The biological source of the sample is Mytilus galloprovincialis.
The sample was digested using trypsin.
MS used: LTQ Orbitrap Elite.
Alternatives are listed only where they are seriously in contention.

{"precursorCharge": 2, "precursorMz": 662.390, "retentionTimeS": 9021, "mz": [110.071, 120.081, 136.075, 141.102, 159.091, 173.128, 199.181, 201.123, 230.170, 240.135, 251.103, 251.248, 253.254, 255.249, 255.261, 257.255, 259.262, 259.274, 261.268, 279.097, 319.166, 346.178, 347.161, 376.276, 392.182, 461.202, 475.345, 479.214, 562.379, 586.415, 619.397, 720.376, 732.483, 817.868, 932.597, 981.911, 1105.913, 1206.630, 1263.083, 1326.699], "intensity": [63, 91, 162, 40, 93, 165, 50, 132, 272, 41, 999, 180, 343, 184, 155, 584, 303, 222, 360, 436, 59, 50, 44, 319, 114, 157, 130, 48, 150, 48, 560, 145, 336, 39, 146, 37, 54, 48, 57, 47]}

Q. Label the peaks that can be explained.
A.
ion	m/z
a2	251.103
y4	619.397
b2	279.097
y5	732.483
y1	376.276
cleaved tag	230.170
int. IS-CO	173.128
Y immonium	136.075
b4-H2O	461.202
y3	562.379
y7	932.597
int. IS	201.123
y2	475.345
b3	392.182
b4	479.214

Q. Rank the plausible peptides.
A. DYISLLGSVK(tmt)
Estimated confidence: near certain, 99%

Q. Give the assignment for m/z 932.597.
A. The ion y7 gives the peak at m/z 932.597; it corresponds to the last 7 residues (SLLGSVK), charge 1+.